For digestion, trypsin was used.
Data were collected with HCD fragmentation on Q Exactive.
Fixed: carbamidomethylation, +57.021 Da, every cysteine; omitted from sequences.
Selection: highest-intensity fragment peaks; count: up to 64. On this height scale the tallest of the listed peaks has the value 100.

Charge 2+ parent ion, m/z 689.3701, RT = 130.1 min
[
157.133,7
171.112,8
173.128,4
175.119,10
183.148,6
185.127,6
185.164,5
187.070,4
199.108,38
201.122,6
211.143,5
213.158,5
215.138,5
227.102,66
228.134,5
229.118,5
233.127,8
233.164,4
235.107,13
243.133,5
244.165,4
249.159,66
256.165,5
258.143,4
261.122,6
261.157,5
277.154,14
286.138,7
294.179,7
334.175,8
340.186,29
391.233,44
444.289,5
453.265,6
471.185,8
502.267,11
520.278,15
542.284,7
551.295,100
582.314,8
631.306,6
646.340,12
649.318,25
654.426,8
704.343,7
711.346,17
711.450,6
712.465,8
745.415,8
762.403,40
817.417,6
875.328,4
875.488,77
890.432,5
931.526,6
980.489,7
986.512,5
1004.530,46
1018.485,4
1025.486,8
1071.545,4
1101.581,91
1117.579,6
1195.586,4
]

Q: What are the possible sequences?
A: LYPELLEEPFK
Certainty: 0.99

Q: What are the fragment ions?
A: y9^2 551.295 | y9 1101.581 | y7 875.488 | int(PE) 227.102 | a2 249.159 | y8 1004.530 | y3 391.233 | y6 762.403 | int(PE-CO) 199.108 | int(PEL) 340.186 | y5 649.318 | y4 520.278 | b2 277.154 | y4-H2O 502.267 | int(PELLE) 582.314 | int(YP-CO) 233.127 | y9-H2O^2 542.284 | y2 294.179 | int(YP) 261.122 | y5-H2O 631.306 | int(EL) 243.133 | y8-H2O 986.512 | int(EL-CO) 215.138
Probable co-eluting peptide: YAVLPSGGSIGEGYGPIVVAR/3 at m/z 688.04, with y1 175.119 | b2 235.107 | b3 334.175 | y4 444.289 | y6 654.426 | y7 711.450